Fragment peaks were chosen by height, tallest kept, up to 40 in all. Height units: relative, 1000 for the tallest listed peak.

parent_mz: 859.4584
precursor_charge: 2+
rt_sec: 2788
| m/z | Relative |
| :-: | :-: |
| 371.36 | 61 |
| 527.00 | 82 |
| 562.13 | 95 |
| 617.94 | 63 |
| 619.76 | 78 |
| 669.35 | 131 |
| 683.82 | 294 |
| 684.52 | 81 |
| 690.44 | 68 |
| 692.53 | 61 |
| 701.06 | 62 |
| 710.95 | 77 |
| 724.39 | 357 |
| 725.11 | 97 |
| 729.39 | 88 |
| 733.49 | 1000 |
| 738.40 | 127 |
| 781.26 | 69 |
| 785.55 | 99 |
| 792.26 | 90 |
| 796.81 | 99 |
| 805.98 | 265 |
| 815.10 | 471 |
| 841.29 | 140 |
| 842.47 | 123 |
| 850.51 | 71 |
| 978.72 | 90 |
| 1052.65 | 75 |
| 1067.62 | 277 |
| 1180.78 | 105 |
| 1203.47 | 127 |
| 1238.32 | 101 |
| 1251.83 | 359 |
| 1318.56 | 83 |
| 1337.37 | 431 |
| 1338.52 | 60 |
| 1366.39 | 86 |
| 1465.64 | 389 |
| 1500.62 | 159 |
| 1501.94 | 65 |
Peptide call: KSPSPQLDTILADVYA (confidence 0.99)
PTMs: none
Monoisotopic mass: 1716.8934 Da
Matched intensity: 48%
Backbone bonds with an ion: 8 of 15
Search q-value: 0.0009
Measured neutral mass: 1716.902 Da
Order not fixed by the main ion series: K1-S4, P5-L7, D8-I10
Assignments:
683.82 b(13)++
733.49 b(14)++
738.40 b(7)
815.10 b(15)++
850.51 precursor-H2O++
1067.62 b(10)
1180.78 b(11)
1251.83 b(12)
1318.56 y(12)
1465.64 b(14)

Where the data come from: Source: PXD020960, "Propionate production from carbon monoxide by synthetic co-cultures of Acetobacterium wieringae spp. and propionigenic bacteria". Organisms in this study: Acetobacterium wieringae and Anaerotignum neopropionicum DSM 3847. Sample details: strain: Acetobacterium wieringae strain JM + Anaerotignum neopropionicum DSM 3847; material: cell pellet; treatment: carbon monoxide with 20 mM acetate; medium: basal medium with 1 mM formate, 0.1 g/L yeast extract, 20 mM acetate, CO/N2/CO2 (50:30:20) headspace; time: day 15; extract: SDS lysate, in-gel trypsin digest; fraction: gel slice 3. Proteins were cut into peptides with trypsin. Note that the data were acquired on LTQ Orbitrap with CID fragmentation. MS2 resolution: low (0.5 m/z tolerance).